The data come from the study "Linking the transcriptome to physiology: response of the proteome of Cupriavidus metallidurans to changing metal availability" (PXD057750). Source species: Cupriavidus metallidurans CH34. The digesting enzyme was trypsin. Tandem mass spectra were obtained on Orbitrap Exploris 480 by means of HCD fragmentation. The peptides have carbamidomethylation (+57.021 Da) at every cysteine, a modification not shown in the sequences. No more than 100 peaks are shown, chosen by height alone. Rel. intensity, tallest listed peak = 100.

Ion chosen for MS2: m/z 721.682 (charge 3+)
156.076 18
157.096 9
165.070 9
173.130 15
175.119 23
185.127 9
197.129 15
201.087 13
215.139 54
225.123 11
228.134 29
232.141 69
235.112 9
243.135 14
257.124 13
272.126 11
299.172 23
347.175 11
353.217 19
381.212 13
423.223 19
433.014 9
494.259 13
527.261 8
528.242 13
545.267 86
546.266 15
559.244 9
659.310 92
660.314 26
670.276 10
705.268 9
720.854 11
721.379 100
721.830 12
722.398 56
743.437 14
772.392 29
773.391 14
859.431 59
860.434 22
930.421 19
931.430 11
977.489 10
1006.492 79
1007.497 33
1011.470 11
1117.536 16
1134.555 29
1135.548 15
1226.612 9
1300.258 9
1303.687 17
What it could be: {"EIGVDTGGSNVQFSINPTDGR": "99%"}
Molecular formula: C90H143N27O35
Bond coverage: 10 of 20
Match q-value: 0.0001
Source protein: Carbamoyl phosphate synthase large chain (carB, Q1LLA4)
Taxon: Cupriavidus metallidurans
Order not shown by the fragments: E1-I2, G3-N10, P17-D19
Peaks accounted for: 157.10: int GV, 175.12: y1, 215.14: a2, 225.12: b2-H2O, 228.13: int VQ, 232.14: y2, 243.14: b2, 272.13: int GVD, 381.21: b4-H2O, 527.26: y5-H2O, 528.24: y5-NH3, 545.27: y5, 546.27: y5 M+1, 659.31: y6, 660.31: y6 M+1, 772.39: y7, 773.39: y7 M+1, 859.43: y8, 860.43: y8 M+1, 930.42: b10, 931.43: b10 M+1, 1006.49: y9, 1007.50: y9 M+1, 1011.47: b11-H2O, 1117.54: y10-NH3, 1134.56: y10